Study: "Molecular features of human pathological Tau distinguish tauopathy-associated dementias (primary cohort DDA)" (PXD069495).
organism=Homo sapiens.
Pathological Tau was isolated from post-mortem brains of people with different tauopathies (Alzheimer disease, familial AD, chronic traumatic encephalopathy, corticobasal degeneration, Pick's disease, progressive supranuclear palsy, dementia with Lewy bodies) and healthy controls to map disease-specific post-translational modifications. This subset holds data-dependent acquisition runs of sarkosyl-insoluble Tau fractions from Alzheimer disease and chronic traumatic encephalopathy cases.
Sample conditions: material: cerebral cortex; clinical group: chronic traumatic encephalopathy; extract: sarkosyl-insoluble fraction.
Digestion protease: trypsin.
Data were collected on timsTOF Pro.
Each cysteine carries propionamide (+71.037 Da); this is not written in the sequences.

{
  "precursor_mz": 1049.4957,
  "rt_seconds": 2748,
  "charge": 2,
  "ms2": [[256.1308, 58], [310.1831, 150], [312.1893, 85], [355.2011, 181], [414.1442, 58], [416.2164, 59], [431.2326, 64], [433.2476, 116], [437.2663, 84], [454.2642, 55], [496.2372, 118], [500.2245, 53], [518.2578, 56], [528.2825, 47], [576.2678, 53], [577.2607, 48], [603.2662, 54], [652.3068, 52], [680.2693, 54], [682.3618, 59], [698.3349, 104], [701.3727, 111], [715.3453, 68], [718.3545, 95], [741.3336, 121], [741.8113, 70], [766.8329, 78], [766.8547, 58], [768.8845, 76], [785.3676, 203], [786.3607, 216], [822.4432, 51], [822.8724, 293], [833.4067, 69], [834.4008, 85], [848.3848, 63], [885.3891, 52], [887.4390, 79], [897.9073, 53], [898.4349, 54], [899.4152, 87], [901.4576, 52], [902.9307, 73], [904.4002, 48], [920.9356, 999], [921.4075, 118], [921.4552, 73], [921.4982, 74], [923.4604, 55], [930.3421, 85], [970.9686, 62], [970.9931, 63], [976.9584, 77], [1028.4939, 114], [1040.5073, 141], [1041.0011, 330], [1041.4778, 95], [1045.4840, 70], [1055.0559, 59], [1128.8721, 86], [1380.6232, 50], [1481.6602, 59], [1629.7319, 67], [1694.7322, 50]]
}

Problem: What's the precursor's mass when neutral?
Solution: 2096.977 Da, where the mass equals 2 times (m/z − 1.00728).

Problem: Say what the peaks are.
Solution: 355.2011 [b4] | 454.2642 [b5] | 496.2372 [y4] | 518.2578 [y9²⁺] | 576.2678 [internal-PVYTD] | 698.3349 [y6] | 741.3336 [y13²⁺] | 785.3676 [y7] | 822.8724 [y14²⁺] | 833.4067 [b8] | 904.4002 [y8-H2O] | 920.9356 [y16²⁺] | 1040.5073 [p-H2O²⁺] | 1041.0011 [p-NH3²⁺] | 1045.4840 [b10-H2O] | 1380.6232 [y12] | 1481.6602 [y13]

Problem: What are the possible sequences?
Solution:
- ASVPVYTDETLHSTTGEYK, probability 90%